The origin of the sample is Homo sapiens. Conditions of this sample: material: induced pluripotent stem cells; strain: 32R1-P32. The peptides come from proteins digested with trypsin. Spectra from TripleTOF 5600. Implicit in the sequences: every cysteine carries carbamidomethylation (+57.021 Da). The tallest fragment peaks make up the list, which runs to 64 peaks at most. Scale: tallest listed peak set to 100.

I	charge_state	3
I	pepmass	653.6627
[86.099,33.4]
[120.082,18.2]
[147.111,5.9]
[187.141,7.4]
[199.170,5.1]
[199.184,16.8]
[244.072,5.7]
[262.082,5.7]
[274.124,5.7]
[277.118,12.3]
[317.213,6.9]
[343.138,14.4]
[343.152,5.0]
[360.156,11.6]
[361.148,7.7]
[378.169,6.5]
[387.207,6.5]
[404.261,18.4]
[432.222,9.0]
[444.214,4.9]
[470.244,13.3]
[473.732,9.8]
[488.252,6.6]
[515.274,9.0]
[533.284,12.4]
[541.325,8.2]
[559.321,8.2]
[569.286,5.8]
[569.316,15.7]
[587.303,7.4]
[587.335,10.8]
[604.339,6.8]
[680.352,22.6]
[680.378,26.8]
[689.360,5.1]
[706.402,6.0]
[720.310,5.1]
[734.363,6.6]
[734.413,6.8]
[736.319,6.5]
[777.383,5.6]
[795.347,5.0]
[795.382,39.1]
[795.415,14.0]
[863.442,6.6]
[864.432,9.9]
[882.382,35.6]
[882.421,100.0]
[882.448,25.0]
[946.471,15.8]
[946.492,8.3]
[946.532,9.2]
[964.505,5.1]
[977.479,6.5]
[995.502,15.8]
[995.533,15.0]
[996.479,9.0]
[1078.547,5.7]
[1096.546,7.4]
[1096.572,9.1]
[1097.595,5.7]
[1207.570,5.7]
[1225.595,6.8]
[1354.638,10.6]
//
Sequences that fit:
- LLCTVFETLSDFESGLK	0.99
Mods: only the fixed ones; Precursor mass error: -2.2 ppm; Explained intensity: 53%; Bond coverage: 11 of 16; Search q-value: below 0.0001; From protein: Small subunit processome component 20 homolog (UTP20, O75691); Neutral mass: 1957.966 Da
Matched peaks:
mz,ion
86.10,imm. L/I
120.08,imm. F
147.11,y1
199.18,a2
244.07,internal CT-H2O
262.08,internal CT
277.12,internal FE
317.21,y3
387.21,b3
470.24,b4-H2O
488.25,b4
515.27,y5-H2O
533.28,y5
569.32,b5-H2O
680.35,y6
777.38,y7-H2O
795.38,y7
863.44,b7
882.42,y8
946.47,b8-H2O
977.48,y9-H2O
995.50,y9
1078.55,y10-H2O
1096.55,y10
1207.57,y11-H2O
1225.60,y11
1354.64,y12-H2O